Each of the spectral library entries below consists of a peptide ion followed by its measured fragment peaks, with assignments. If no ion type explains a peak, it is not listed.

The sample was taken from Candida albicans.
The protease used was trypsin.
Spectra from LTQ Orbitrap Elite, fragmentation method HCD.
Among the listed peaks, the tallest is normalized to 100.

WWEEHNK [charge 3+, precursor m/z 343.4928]
102.056 : 8 Imm-E
110.072 : 51 Imm-H
129.103 : 29 y_1-H2O
130.087 : 16 y_1-NH3
147.114 : 21 y_1
159.093 : 100 Imm-W
244.131 : 5 y_2-NH3
261.157 : 16 y_2
319.650 : 5 y_5-H2O^2
378.143 : 7 EEH-H2O internal
396.153 : 6 EEH internal
398.218 : 8 y_3
413.183 : 5 y_6-NH3^2
509.254 : 4 y_4-H2O
527.260 : 5 y_4
638.296 : 3 y_5-H2O
656.303 : 7 y_5
How sure: 99%

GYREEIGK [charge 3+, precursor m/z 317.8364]
101.108 : 4 Imm-K
102.056 : 15 Imm-E
112.088 : 10 Imm-R-NH3
129.103 : 64 y_1-H2O
130.087 : 35 y_1-NH3
136.077 : 100 Imm-Y
147.114 : 35 y_1
186.125 : 16 y_2-H2O
187.109 : 8 y_2-NH3
193.098 : 44 a_2
204.135 : 57 y_2
286.154 : 6 RE internal
292.178 : 5 YR-CO internal
320.173 : 8 YR internal
357.202 : 5 y_6-H2O^2
366.208 : 14 y_6^2
377.195 : 8 b_3
397.185 : 5 REE-H2O internal
415.196 : 19 REE internal
428.252 : 3 y_4-H2O
447.741 : 3 y_7^2
478.243 : 4 a_4
506.238 : 5 b_4
528.282 : 4 REEI internal
578.260 : 10 YREE internal
607.287 : 10 a_5
635.281 : 9 b_5
How sure: 99%

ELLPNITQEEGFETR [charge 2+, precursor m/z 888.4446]
101.072 : 39 Imm-Q
102.056 : 32 a_1
120.082 : 91 Imm-F
175.120 : 50 y_1
215.141 : 85 a_2
243.134 : 100 b_2
276.169 : 33 y_2
592.279 : 29 y_5-NH3
609.303 : 31 y_5
710.844 : 58 y_12^2
995.456 : 33 y_8
1096.499 : 92 y_9
1420.683 : 96 y_12
How sure: 99%